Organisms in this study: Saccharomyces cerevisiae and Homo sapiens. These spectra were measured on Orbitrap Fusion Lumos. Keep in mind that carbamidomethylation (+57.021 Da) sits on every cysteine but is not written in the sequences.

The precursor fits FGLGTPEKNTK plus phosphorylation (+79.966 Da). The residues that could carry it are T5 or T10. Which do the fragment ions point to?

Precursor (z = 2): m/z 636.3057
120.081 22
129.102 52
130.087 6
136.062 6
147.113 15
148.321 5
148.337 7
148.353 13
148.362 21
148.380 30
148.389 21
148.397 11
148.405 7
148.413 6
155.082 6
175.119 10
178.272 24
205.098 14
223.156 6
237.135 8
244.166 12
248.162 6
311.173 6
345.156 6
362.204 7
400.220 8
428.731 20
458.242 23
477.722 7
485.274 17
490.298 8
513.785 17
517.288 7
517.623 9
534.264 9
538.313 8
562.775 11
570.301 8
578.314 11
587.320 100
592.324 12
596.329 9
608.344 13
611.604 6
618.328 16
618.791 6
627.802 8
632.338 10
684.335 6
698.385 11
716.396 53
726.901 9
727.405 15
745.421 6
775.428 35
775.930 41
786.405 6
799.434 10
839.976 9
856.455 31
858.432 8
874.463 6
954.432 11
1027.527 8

T5 is the modified position, so the peptide reads FGLGT[Phospho]PEKNTK. Evidence: y3 at 362.204, y4 at 490.298 and y6 at 716.396. Fits T5. Does not fit T10.

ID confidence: confident
What each peak is:
147.113: y1
248.162: y2
362.204: y3
490.298: y4
716.396: y6
954.432: y8
477.722: y8^2+
534.264: y9^2+
562.775: y10^2+
205.098: b2
129.102: y1-H2O
130.087: y1-NH3
698.385: y6-H2O
799.434: y7-H3PO4
400.220: y7-H3PO4^2+
856.455: y8-H3PO4
428.731: y8-H3PO4^2+
485.274: y9-H3PO4^2+
513.785: y10-H3PO4^2+
458.242: b5-H3PO4
684.335: b7-H3PO4
1027.527: b10-H3PO4
587.320: precursor-H3PO4^2+
627.802: precursor-NH3^2+
120.081: imm. F